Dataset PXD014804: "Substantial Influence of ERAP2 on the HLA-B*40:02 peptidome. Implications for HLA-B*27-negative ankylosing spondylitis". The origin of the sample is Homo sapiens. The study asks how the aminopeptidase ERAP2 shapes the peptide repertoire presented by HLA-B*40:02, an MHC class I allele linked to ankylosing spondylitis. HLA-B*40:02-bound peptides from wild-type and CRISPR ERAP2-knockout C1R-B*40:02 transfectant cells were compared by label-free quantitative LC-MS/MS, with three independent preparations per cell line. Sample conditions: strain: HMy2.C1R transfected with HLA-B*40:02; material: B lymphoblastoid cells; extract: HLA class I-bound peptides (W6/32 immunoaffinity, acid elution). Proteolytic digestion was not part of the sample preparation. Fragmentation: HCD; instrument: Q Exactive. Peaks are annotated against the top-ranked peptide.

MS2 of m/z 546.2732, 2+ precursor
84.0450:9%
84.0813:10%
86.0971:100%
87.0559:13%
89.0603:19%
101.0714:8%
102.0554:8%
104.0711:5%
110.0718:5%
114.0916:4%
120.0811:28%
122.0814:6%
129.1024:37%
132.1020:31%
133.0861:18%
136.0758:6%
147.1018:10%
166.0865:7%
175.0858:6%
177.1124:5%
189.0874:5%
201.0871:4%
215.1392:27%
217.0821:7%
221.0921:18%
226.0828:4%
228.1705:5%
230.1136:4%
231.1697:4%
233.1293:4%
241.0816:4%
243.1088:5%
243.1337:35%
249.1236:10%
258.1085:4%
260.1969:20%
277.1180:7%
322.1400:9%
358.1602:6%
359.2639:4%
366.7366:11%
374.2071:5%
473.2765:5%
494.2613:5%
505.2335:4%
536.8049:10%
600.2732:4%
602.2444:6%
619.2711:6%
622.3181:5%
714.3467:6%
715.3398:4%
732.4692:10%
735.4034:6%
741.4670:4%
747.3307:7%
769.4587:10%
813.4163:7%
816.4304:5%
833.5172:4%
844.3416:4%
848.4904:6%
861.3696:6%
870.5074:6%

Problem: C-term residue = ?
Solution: Leucine or isoleucine, i.e. L/I.

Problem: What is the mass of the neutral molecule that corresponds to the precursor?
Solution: 1090.532 Da, i.e. (m/z − 1.00728) × 2.

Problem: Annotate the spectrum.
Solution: 84.0450 [E-18 immonium]; 86.0971 [L/I immonium]; 87.0559 [N immonium]; 101.0714 [Q immonium]; 102.0554 [E immonium]; 114.0916 [y1-18]; 120.0811 [F immonium]; 132.1020 [y1]; 215.1392 [a2]; 231.1697 [y2]; 243.1088 [int NQ]; 243.1337 [b2]; 358.1602 [b3]; 473.2765 [y4]; 505.2335 [b4]; 602.2444 [b5-17]; 619.2711 [b5]; 747.3307 [b6]; 844.3416 [b7-17]; 861.3696 [b7]

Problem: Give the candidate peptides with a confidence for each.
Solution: IEDFNQNVL
Estimated confidence: firm

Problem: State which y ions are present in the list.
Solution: y1, y2 and y4.

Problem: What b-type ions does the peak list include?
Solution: b2, b3, b4, b5, b6 and b7.